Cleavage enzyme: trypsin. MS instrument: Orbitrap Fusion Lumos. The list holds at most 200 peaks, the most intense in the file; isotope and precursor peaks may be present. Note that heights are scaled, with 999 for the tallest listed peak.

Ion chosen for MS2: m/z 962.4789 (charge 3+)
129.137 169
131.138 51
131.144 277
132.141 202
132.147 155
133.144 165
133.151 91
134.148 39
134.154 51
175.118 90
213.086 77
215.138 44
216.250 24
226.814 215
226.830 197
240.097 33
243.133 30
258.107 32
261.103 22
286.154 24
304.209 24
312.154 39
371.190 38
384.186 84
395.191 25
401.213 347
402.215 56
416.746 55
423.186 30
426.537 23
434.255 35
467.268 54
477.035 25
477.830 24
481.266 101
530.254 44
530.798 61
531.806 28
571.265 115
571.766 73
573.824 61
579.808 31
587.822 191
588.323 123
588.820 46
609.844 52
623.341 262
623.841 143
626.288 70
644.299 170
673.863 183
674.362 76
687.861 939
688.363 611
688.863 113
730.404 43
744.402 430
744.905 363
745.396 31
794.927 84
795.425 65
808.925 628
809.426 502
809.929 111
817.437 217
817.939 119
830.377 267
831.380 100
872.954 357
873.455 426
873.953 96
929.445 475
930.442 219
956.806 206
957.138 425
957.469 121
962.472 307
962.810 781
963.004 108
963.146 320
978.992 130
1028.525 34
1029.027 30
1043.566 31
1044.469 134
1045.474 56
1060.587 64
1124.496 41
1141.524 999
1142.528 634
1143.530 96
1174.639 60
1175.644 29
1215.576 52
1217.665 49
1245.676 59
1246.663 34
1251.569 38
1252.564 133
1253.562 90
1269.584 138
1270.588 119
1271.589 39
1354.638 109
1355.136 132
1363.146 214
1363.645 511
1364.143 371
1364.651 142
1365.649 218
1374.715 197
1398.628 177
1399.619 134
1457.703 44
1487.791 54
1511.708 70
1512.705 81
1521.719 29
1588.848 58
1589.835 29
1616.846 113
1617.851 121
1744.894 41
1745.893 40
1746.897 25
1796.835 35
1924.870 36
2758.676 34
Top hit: [+304.2071]-ERLEEVNAELEQPDVWNEPER (high)
Modifications: a TMTpro tag on the N-terminus | Formula: C118[13C]7H194N32[15N]2O44 | Precursor mass error: -0.5 ppm | Share of listed intensity explained: 80% | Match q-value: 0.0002 | Precursor neutral mass: 2884.415 Da | Stretches of unproven order: R2-E4, P19-E20
Ion assignments:
ion	m/z
y9+	1141.524
b9++	687.861
p+++ isotope	962.810
y9+ isotope	1142.528
b11++	808.925
b9++ isotope	688.363
b11++ isotope	809.426
y7+	929.445
b10++	744.402
b12++ isotope	873.455
p-NH3+++ isotope	957.138
b10++ isotope	744.905
b12++	872.954
y3+	401.213
p+++ 2nd isotope	963.146
p+++	962.472
tag reporter	131.144
y6+	830.377
b8++	623.341
y7+ isotope	930.442
p-NH3+++	956.806
tag reporter	132.141
b9+	1374.715
b7++	587.822
y11+	1398.628
y5+	644.299
tag reporter	129.137
tag reporter	133.144
tag reporter	132.147
b8++ isotope	623.841
y10+	1269.584
y8+	1044.469
y10-NH3+	1252.564
b14++	978.992
b7++ isotope	588.323
b11+ isotope	1617.851
p-NH3+++ 2nd isotope	957.469
y10+ isotope	1270.588
y9++	571.265
b11+	1616.846
b9++ 2nd isotope	688.863
b11++ 2nd isotope	809.929
b5++	481.266
y6+ isotope	831.380
y9+ 2nd isotope	1143.530
b12++ 2nd isotope	873.953
tag reporter	133.151
y1+	175.118
y10-NH3+ isotope	1253.562
y3-NH3+	384.186
y12+ isotope	1512.705
internal-PD	213.086
y9++ isotope	571.766
y12+	1511.708
y5-H2O+	626.288
b6+	1060.587
b6++	530.798
b7+	1174.639
b8+	1245.676
a11+	1588.848
y3+ isotope	402.215
y8+ isotope	1045.474
b4++	416.746
b10+	1487.791
tag reporter	134.154
tag reporter	131.138
b7++ 2nd isotope	588.820
internal-LE-CO	215.138
y4+	530.254
y9-NH3+	1124.496
b12+	1744.894
b12+ isotope	1745.893
tag reporter	134.148
internal-PDV	312.154
y10+ 2nd isotope	1271.589
y10-H2O+	1251.569
internal-LEQ	371.190
b1+	434.255
b15++	1028.525
internal-EQ-H2O	240.097
internal-EQ	258.107
b6-NH3+	1043.566
b15++ isotope	1029.027
internal-LE	243.133
b7+ isotope	1175.644
b12+ 2nd isotope	1746.897
y2-H2O+	286.154